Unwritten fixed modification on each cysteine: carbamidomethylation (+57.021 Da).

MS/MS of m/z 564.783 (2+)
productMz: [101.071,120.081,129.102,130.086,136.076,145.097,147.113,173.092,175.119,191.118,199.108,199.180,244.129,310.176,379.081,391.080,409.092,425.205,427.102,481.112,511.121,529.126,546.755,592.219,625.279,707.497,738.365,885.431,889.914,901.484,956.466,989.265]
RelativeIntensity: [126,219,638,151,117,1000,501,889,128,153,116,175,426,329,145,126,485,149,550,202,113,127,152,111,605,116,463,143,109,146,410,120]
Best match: TAAFIAEDYK
ID confidence: confident, 99%
Chemical formula: C52H77N11O17; Calculated mass: 1127.5499 Da; Cleavages seen: 7 of 9; Precursor neutral mass: 1127.551 Da; Order not fixed by the main ion series: T1-A2, A6-E7
Peak identities: y(1) at 147.113 | y(2) at 310.176 | y(3) at 425.205 | y(5) at 625.279 | y(6) at 738.365 | y(7) at 885.431 | y(8) at 956.466 | b(2) at 173.092 | b(3) at 244.129 | y(1)-H2O at 129.102 | y(1)-NH3 at 130.086 | a(2) at 145.097 | immonium F at 120.081 | immonium Y at 136.076

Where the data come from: Proteins extracted in Laemmli buffer with DTT, sonication, 95 °C, then urea; SDS-PAGE in-gel tryptic digest; label-free nanoLC-MS/MS on C18 with Q Exactive HF, data-dependent top-20 HCD; X!Tandem search against metagenomes. Proteins were digested with trypsin.